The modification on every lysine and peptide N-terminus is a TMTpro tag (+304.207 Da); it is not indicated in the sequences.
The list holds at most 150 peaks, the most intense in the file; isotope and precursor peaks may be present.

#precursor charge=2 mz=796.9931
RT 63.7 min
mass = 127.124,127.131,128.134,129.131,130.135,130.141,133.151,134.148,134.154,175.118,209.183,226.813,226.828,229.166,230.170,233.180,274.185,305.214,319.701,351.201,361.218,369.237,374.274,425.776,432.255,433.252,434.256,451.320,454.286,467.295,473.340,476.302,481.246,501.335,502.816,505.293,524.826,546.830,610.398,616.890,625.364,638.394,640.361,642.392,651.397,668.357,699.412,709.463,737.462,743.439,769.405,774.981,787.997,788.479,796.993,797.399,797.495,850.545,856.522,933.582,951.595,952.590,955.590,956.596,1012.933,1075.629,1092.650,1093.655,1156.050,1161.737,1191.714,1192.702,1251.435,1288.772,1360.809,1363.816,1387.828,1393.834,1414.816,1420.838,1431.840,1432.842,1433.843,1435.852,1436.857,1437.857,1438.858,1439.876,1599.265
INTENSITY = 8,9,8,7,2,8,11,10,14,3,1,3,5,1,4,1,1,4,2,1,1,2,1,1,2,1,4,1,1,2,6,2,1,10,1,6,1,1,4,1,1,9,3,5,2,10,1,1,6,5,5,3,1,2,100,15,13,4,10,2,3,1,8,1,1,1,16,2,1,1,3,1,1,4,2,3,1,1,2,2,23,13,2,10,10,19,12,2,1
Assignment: PVHVLTPIASVR
Match confidence: 99%
Not ruled out: none found
Share of listed intensity explained: 63%
Backbone bonds with an ion: 11 of 11
Observed mass: 1591.972 Da
Peak assignments: parent++ = 796.99, y10+ = 1092.65, reporter = 134.15, parent++ iso1 = 797.50, reporter = 133.15, y8+ = 856.52, reporter = 134.15, b2+ = 501.34, reporter = 127.13, b3+ = 638.39, reporter = 127.12, reporter = 128.13, y9+ = 955.59, reporter = 130.14, reporter = 129.13, a2+ = 473.34, b4+ = 737.46, y6+ = 642.39, y7+ = 743.44, cleaved tag = 305.21, b5+ = 850.55, a3+ = 610.40, y11+ = 1191.71, y1+ = 175.12, b6+ = 951.60, b6++ = 476.30, reporter = 130.14, b6-H2O++ = 467.30, b6-H2O+ = 933.58, parent-NH3++ = 788.48, b10-H2O++ = 651.40, y4+ = 432.26, y10+ iso1 = 1093.66, y9+ iso1 = 956.60, a4+ = 709.46, b7++ = 524.83, b9++ = 616.89, y6-NH3+ = 625.36, b8+ = 1161.74, y10++ = 546.83, y3+ = 361.22, y10-NH3+ = 1075.63, b6+ iso1 = 952.59, y2+ = 274.19, a1+ = 374.27

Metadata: The digestion used trypsin. Instrument used: Orbitrap Fusion Lumos.